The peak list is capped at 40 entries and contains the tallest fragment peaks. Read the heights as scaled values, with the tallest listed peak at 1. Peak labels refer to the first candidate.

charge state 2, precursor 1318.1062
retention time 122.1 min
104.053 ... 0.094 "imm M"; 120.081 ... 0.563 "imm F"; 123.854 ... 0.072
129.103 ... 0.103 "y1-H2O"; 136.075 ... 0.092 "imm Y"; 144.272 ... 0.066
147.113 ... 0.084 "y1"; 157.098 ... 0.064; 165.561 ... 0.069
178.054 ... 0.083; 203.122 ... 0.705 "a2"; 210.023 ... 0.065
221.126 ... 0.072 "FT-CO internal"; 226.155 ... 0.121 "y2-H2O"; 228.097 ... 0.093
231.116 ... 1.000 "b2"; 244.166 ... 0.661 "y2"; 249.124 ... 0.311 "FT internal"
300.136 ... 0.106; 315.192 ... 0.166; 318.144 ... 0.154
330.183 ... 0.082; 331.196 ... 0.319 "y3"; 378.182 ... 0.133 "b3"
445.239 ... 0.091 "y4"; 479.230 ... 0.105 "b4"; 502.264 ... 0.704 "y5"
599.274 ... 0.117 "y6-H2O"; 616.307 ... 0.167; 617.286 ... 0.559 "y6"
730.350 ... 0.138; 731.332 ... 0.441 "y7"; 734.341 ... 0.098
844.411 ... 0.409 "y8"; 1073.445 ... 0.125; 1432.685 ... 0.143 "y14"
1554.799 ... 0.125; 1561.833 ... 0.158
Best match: MVFTSSADGGSYICTGTLLNN[+0.9840]GNSPK
Confidence: 0.80
Could also be: MVFTSSADGGSYICTGTLLN[+0.9840]NGNSPK (0.10)
Measured neutral mass: 2634.198 Da

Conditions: The protein sample was treated with trypsin for digestion. For these measurements the instrument was Q Exactive HF.